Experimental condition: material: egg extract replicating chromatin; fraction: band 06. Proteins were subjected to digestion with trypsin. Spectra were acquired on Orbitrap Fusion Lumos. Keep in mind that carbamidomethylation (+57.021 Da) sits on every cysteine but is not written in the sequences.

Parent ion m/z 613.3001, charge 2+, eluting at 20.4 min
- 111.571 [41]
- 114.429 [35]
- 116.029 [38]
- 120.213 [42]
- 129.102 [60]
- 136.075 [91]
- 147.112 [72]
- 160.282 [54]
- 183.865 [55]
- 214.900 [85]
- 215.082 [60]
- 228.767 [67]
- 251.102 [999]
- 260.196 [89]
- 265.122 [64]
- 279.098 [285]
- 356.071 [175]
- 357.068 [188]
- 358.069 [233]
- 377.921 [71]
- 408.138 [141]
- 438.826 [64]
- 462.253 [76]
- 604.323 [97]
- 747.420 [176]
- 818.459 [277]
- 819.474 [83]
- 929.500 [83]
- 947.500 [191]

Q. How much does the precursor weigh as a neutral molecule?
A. 1224.586 Da [(m/z − 1.00728) × 2].

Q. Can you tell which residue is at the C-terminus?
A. K (lysine).

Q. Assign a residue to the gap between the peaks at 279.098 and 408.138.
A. The step is 129.040; glutamate (E) has residue mass 129.043 and matches it.

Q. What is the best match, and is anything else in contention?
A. DYEAATLSDIK, 98%

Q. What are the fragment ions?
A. a2+ = 251.102, b2+ = 279.098, y8+ = 818.459, y9+ = 947.500, y7+ = 747.420, b3+ = 408.138, Y immonium = 136.075, y2+ = 260.196, y4+ = 462.253, y1+ = 147.112, y1-H2O+ = 129.102

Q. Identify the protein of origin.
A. Uncharacterized protein LOC431885 isoform X1 (actn1.S, A0A8J0TMH9), residues 419 to 429; number of other genes with the same peptide: 1.